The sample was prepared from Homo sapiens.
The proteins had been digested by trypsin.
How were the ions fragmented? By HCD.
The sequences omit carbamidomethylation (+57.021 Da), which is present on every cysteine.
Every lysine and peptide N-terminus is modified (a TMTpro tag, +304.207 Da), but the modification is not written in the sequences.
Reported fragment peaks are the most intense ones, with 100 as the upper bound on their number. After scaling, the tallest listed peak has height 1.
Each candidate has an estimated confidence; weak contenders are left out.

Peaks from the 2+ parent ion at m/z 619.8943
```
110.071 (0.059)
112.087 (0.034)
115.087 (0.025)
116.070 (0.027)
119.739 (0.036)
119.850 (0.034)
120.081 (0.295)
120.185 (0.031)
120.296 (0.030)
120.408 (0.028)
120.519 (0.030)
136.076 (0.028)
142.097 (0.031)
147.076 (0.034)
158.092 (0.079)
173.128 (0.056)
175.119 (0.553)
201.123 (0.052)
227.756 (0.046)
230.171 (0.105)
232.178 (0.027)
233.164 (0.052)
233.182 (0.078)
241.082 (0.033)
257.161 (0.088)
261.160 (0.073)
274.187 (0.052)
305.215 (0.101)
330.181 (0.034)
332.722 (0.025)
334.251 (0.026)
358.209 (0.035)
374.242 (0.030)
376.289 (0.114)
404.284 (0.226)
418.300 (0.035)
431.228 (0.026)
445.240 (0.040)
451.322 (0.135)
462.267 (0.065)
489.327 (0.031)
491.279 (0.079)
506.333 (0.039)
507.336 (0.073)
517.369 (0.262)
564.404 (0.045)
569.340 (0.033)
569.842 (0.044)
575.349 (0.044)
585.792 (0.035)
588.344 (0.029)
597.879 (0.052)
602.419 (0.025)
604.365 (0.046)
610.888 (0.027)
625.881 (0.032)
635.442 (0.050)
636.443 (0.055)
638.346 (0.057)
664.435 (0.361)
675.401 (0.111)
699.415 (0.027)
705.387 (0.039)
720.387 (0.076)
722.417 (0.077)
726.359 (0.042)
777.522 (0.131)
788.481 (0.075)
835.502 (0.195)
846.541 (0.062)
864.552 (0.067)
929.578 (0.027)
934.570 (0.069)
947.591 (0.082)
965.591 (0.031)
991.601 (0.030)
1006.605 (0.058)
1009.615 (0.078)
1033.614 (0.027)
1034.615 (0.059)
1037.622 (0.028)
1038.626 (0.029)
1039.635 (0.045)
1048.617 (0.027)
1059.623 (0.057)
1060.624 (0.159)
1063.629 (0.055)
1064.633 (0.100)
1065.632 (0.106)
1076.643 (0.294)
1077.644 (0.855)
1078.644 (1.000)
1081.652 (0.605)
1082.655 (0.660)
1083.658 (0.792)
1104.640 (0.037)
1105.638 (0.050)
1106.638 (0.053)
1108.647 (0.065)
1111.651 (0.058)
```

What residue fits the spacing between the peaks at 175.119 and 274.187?
The gap equals 99.068 and corresponds to valine (V), which has a residue mass of 99.068.

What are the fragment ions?
175.119 (y1 +R); 274.187 (y2 +V); 462.267 (y4 +ST); 575.349 (y5 +L); 722.417 (y6 +F); 835.502 (y7 +L); 404.284 (b1 +V); 517.369 (b2 +L); 664.435 (b3 +F); 777.522 (b4 +L); 864.552 (b5 +S); 965.591 (b6 +T); 158.092 (y1-NH3); 257.161 (y2-NH3); 358.209 (y3-NH3); 445.240 (y4-NH3); 705.387 (y6-NH3); 846.541 (b5-H2O); 947.591 (b6-H2O); 376.289 (a1); 636.443 (a3); 610.888 (precursor-H2O^2); 374.242 (int LFL); 112.087 (imm. R-NH3); 120.081 (imm. F); 305.215 (tag ion)

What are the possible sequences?
VLFLSTVR, probability 0.99

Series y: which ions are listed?
y1, y2, y4, y5, y6 and y7.

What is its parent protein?
Probable helicase with zinc finger domain (HELZ, P42694), residues 990 to 997.

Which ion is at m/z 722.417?
m/z 722.417 corresponds to y6, i.e. the last 6 residues (FLSTVR), charge 1+.